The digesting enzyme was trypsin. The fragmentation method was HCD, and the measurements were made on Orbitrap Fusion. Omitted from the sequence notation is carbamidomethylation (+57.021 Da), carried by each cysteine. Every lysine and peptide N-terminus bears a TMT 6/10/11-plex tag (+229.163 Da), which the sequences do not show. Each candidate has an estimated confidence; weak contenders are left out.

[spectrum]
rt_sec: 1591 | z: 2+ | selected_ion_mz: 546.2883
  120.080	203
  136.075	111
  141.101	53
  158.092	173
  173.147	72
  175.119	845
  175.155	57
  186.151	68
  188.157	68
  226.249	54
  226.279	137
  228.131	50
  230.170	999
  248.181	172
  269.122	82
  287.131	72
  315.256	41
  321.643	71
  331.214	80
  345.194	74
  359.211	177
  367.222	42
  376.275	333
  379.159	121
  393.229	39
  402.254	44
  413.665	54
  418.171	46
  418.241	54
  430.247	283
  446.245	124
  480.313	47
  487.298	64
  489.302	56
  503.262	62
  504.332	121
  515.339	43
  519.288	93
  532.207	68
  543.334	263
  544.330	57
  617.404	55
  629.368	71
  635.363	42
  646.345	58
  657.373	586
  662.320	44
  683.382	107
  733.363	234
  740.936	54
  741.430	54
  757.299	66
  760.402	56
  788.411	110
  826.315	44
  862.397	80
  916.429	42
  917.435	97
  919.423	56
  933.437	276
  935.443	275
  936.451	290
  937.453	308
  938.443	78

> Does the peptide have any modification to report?
No, none.

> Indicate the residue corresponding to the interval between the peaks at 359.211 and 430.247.
Spacing 71.036 -> alanine (A), residue mass 71.037.

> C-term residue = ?
R, that is, arginine.

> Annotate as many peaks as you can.
175.119 y1 +R | 662.320 y5 | 733.363 y6 +A | 359.211 b1 +E | 430.247 b2 +A | 543.334 b3 +L | 657.373 b4 +N | 788.411 b5 +M | 158.092 y1-NH3 | 287.131 y2-NH3 | 418.171 y3-NH3 | 331.214 a1 | 402.254 a2 | 515.339 a3 | 230.170 whole tag

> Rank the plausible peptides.
EALNMER (almost certain)

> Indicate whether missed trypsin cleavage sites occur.
Zero missed sites.

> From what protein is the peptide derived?
LINE-1 retrotransposable element ORF1 protein (L1RE1, Q9UN81), residues 319 to 325.

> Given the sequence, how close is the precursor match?
Calculated m/z 546.2895 implies an error of -2.1 ppm.

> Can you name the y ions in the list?
y1, y5 and y6.